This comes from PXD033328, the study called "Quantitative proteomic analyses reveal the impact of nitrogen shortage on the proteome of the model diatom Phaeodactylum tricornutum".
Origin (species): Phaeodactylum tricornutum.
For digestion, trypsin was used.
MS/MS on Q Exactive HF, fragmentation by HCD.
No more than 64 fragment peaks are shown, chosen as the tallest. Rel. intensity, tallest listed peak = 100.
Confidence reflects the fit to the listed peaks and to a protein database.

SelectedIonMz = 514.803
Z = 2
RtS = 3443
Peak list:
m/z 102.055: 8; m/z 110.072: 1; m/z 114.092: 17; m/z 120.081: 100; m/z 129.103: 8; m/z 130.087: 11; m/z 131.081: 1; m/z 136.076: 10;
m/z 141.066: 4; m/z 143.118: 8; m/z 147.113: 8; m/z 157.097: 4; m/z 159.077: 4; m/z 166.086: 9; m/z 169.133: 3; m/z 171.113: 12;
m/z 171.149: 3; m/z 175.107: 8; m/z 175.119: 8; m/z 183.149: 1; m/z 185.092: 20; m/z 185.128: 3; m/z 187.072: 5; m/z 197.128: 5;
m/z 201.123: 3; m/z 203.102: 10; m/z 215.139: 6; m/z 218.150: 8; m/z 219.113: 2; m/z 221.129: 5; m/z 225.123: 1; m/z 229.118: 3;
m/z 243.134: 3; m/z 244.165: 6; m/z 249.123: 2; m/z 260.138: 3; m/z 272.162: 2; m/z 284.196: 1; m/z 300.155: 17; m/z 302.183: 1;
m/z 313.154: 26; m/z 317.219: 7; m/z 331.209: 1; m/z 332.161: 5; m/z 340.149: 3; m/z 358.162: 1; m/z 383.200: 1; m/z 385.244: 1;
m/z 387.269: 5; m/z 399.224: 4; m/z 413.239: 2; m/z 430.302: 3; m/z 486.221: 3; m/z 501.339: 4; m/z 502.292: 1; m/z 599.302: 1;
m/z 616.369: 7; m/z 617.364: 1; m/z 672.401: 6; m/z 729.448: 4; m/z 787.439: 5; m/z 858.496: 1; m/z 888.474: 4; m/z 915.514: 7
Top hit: LGELDALVAK
How sure: 99%
Modified residues: none
Elemental formula: C46H81N11O15
Calculated monoisotopic mass: 1027.5914 Da
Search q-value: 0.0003
Species: Phaeodactylum tricornutum
Explained peaks: b3+ at 300.155, b2+ at 171.113, y1-NH3+ at 130.087, imm. E at 102.055, y2+ at 218.150, y1+ at 147.113, a2+ at 143.118, y1-H2O+ at 129.103, y3+ at 317.219, y6+ at 616.369, y9+ at 915.514, y5+ at 501.339, DALV internal at 399.224, y7+ at 729.448, y2-NH3+ at 201.123, ELD-H2O internal at 340.149, y4+ at 430.302, b4+ at 413.239, a3+ at 272.162, y8+ at 858.496, a4+ at 385.244, b6+ at 599.302, ELD internal at 358.162, ALV internal at 284.196